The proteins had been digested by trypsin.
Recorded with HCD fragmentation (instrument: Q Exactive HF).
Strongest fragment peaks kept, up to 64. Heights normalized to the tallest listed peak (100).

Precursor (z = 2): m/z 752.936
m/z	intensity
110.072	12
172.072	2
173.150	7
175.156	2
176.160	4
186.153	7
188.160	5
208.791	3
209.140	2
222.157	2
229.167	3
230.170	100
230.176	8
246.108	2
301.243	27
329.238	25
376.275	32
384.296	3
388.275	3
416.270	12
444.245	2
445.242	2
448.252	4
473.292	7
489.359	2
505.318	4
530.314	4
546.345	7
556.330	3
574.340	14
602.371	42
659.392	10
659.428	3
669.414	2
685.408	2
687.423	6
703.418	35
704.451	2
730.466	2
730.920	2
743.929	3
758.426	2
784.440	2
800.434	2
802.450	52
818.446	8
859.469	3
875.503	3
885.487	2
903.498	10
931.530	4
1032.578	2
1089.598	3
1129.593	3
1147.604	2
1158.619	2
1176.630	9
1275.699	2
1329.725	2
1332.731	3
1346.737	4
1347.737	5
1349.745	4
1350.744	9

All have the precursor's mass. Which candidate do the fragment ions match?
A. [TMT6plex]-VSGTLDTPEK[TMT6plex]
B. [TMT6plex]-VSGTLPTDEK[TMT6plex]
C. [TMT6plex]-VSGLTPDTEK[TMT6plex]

The answer is [TMT6plex]-VSGTLDTPEK[TMT6plex], option A. The b and y ions that match come to 17 for A, 13 for B and 11 for C.

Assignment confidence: 99%
Identified fragments: 230.170 is whole tag | 802.450 is b6 | 602.371 is y3 | 703.418 is y4 | 376.275 is y1 | 301.243 is a1 | 329.238 is b1 | 574.340 is b4 | 416.270 is b2 | 903.498 is b7 | 1176.630 is y9 | 818.446 is y5 | 546.345 is a4 | 473.292 is b3 | 687.423 is b5 | 931.530 is y6 | 505.318 is y2 | 659.428 is a5 | 1089.598 is y8 | 875.503 is a7 | 1129.593 is b9 | 388.275 is a2 | 556.330 is b4-H2O | 743.929 is precursor-H2O^2+ | 885.487 is b7-H2O | 246.108 is internal SGT | 669.414 is b5-H2O | 784.440 is b6-H2O | 1158.619 is y9-H2O | 685.408 is y4-H2O | 800.434 is y5-H2O | 1032.578 is y7